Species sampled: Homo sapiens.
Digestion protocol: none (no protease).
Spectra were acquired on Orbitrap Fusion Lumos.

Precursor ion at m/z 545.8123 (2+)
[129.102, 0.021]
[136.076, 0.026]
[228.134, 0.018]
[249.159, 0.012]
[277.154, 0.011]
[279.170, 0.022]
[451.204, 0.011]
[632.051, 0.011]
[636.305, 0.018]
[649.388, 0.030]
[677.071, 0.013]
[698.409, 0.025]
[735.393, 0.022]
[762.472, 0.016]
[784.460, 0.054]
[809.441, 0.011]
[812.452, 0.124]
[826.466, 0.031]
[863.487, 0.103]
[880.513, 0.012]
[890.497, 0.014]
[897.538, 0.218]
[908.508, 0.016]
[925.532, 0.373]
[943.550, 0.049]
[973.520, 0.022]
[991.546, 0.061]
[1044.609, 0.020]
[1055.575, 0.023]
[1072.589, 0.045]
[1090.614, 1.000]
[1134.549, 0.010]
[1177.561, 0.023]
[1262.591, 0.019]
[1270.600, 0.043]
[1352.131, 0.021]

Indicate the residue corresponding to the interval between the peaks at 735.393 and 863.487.
The separation is 128.094, consistent with lysine (K) at residue mass 128.095.

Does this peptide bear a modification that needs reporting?
None.

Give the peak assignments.
279.170 [y2 +LF] | 735.393 [y5 +RHY] | 863.487 [y6 +K] | 991.546 [y7 +Q] | 228.134 [b2 +VQ] | 649.388 [b5 +KRH] | 812.452 [b6 +Y] | 925.532 [b7 +L] | 908.508 [b7-NH3] | 784.460 [a6] | 897.538 [a7] | 1090.614 [prec] | 136.076 [immonium Y]

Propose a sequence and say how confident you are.
* VQKRHYLF (99%)

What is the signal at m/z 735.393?
The peak at m/z 735.393 belongs to y5, i.e. the last 5 residues (RHYLF), charge 1+.